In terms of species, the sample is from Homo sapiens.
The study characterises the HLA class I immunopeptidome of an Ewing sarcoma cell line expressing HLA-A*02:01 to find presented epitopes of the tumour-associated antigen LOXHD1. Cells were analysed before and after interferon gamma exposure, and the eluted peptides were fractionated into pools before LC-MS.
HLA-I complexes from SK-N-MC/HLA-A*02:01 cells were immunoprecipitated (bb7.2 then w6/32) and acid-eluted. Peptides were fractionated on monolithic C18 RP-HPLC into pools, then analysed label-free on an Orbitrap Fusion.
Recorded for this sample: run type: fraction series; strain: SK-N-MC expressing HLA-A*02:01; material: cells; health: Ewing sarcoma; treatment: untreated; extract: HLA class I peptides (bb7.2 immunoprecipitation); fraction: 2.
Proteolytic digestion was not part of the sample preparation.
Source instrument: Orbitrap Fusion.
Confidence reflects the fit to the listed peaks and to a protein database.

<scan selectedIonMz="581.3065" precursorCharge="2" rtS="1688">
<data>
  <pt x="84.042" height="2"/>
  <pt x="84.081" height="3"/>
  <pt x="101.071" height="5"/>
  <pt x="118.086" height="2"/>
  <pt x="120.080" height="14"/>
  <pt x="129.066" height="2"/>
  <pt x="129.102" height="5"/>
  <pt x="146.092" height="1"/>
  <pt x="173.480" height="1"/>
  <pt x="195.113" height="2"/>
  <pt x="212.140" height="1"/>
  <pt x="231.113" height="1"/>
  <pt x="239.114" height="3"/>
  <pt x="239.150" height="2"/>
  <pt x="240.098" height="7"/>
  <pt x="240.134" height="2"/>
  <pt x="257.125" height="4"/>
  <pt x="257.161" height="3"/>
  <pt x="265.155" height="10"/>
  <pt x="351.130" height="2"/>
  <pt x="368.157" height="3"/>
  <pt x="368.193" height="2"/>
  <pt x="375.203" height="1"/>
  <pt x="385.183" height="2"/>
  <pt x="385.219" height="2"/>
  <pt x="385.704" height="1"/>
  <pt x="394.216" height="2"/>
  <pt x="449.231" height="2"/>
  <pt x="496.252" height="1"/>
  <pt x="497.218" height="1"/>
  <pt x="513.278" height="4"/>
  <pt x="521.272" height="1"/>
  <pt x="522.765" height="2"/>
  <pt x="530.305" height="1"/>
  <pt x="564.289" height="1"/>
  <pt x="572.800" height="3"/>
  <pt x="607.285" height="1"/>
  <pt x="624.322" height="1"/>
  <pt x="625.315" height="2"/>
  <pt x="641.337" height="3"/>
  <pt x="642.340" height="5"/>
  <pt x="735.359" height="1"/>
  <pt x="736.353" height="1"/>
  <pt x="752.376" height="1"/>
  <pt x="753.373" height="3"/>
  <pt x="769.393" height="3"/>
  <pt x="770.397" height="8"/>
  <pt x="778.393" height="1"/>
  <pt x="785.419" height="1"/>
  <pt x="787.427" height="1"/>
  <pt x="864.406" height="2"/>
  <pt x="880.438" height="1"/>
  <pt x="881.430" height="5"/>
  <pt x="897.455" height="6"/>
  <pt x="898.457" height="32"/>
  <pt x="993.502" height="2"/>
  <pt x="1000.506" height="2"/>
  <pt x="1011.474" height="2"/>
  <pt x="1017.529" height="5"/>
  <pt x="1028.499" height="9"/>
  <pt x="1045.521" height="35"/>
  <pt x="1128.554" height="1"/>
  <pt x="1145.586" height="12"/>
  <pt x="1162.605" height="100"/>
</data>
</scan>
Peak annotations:
- 118.086: y1 +V
- 265.155: y2 +F
- 521.272: y4 +QQ
- 257.161: b2 +KQ
- 385.219: b3 +Q
- 513.278: b4 +Q
- 641.337: b5 +Q
- 769.393: b6 +Q
- 897.455: b7 +Q
- 449.231: b7++
- 522.765: b8++ +F
- 375.203: y3-H2O
- 239.150: b2-H2O
- 240.134: b2-NH3
- 368.193: b3-NH3
- 496.252: b4-NH3
- 752.376: b6-NH3
- 84.081: K-NH3 immonium
- 101.071: Q immonium
- 120.080: F immonium
Rank 1: KQQQQQQFV
Certainty: very strong
Lower-ranked matches: none close
PTMs: none | Precursor mass error: +4.0 ppm | Explained intensity: 20% | Bond coverage: 7 of 8 | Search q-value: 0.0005 | Protein: PRELI domain-containing protein 1, mitochondrial (PRELID1, Q9Y255) | Taxon: Homo sapiens | Measured neutral mass: 1160.598 Da | Residues the ladder does not order: K1-Q2